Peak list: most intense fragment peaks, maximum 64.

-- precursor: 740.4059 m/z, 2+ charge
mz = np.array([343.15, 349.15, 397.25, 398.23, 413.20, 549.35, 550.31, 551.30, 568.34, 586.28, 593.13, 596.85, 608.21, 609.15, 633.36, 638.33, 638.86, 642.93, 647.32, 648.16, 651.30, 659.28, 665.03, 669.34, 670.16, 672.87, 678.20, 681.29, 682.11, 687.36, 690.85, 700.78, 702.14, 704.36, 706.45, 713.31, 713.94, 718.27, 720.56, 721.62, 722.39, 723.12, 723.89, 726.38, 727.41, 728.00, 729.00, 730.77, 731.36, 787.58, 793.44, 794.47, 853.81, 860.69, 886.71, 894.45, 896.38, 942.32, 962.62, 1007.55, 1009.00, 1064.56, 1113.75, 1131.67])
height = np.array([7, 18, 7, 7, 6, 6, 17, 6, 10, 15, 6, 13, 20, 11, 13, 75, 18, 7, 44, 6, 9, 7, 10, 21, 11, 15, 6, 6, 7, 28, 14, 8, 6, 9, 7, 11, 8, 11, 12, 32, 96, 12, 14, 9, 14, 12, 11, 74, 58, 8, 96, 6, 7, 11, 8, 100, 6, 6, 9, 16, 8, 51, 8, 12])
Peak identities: y8 894.45; y7 793.44; y12-H2O++ 638.33; precursor-H2O++ 731.36; y10 1064.56; y12++ 647.32; b7 687.36; b7-H2O 669.34; y3 349.15; y9 1007.55; b6 586.28; y13++ 690.85; y11++ 596.85; b11 1131.67; b7-H2O iso1 670.16; b6-H2O 568.34; a7 659.28; y7++ 397.25; y7 iso1 794.47; y5 549.35
Candidate peptides:
1. VSTQGLTPFTVTTK [0.99]
PTMs: none
Elemental formula: C66H110N16O22
Intensity explained: 51%
Cleavages seen: 9 of 13
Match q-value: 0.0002
From protein: IgGFc-binding protein (FCGBP, Q9Y6R7)
Taxon: Homo sapiens
Order not shown by the fragments: P8-F9, T10-V11, T12-K14

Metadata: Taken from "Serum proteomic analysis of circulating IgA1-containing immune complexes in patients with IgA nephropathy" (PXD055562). Organism(s): Homo sapiens. Digestion: trypsin. MS instrument: LTQ Orbitrap Velos. Low-resolution MS/MS; allow 0.5 m/z on fragment masses.